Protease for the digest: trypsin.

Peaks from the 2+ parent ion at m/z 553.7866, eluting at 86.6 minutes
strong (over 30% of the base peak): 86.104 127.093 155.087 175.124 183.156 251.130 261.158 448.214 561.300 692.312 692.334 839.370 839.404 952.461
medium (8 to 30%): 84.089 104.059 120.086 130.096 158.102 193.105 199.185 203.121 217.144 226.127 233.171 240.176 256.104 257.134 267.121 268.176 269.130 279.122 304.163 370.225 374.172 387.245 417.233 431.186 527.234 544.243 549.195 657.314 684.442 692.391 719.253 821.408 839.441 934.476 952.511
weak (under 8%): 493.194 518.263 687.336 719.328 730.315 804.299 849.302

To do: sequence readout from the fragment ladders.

Precursor m/z 553.7866, charge 2+, neutral mass 1105.559 Da.

y ions: C-terminus first, starting mass water plus a proton (19.018):
y1 175.124: +156.106 = R
y2 304.163: +129.039 = E
y4 448.214: +144.051 = a gap that fits G + S (order open)
y5 561.300: +113.086 = L/I
y6 692.334: +131.034 = M
y7 839.404: +147.070 = F
The whole peptide (MH+) lies 267.16 above the last y ion, matching a gap (residues unknown)

b series (read from the N-terminus; start 1.007, a proton):
b2 155.087: +154.080 = a gap that fits G + P (order open)
b3 268.176: +113.089 = L/I

Result: <154.080>LFML<144.051>ER, incomplete where a mass is shown. Mass does not tell L from I, so L stands for either.

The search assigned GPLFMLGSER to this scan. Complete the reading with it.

154.080 = GP (calculated 154.074)
144.051 = GS (calculated 144.053)
Peptide mass: 1105.559 Da (calculated).

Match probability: 99%
Assignments: 175.124: y1+, 304.163: y2+, 448.214: y4+, 561.300: y5+, 692.334: y6+, 839.404: y7+, 952.511: y8+, 155.087: b2+, 268.176: b3+, 374.172: y3-NH3+, 431.186: y4-NH3+, 821.408: y7-H2O+, 934.476: y8-H2O+, 240.176: a3+, 233.171: internal LF-CO, 261.158: internal LF, 279.122: internal FM